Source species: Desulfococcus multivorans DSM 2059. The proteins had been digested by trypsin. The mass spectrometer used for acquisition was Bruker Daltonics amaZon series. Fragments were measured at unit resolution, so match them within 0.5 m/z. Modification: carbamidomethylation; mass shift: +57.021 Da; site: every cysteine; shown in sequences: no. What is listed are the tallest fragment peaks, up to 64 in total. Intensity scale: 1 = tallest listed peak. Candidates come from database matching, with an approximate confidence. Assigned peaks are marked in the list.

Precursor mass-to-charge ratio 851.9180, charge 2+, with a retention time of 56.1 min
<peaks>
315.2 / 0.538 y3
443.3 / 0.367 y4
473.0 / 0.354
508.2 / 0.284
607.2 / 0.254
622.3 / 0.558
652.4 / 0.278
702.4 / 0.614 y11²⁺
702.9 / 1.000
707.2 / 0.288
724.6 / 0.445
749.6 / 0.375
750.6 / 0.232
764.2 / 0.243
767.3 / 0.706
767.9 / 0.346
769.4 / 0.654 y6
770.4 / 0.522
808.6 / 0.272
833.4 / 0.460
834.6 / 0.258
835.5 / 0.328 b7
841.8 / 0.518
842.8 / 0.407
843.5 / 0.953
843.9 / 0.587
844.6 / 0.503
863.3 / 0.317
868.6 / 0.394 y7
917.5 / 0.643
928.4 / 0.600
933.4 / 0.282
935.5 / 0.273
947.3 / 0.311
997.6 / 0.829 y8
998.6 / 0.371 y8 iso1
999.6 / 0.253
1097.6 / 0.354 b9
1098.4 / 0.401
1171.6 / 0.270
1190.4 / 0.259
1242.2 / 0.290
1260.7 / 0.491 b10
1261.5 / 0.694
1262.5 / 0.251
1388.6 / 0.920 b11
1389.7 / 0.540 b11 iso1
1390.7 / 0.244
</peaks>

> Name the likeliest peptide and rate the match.
AVEEYNEVYYKPAK - almost certain, 99%

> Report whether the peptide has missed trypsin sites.
No.

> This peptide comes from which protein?
Cytochrome c-552/4 domain-containing protein (dsmv_0105, S7TYL6), residues 349 to 362.

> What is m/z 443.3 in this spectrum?
The peak at m/z 443.3 comes from y4, that is, the last 4 residues (KPAK), charge 1+.